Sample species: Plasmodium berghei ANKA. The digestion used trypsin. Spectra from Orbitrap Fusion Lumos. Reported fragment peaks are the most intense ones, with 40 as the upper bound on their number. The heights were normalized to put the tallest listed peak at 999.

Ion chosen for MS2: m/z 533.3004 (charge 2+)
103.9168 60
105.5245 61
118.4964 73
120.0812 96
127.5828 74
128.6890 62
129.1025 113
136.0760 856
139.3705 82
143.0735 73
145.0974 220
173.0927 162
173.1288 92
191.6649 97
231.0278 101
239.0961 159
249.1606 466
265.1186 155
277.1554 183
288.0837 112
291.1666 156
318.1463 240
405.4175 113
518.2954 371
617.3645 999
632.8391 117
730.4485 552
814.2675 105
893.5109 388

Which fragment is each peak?
y_1-18 at 129.1025, imm Y at 136.0760, a_2 at 145.0974, b_2 at 173.0927, YI-28 internal at 249.1606, TY internal at 265.1186, YI internal at 277.1554, y_3 at 291.1666, b_3-18 at 318.1463, y_5 at 518.2954, y_6 at 617.3645, y_7 at 730.4485, y_8 at 893.5109

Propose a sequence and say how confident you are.
1. ATYIVNLGSK | 0.99

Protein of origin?
Uncharacterized protein (PBANKA_0519900, A0A509AGW1), residues 173 to 182.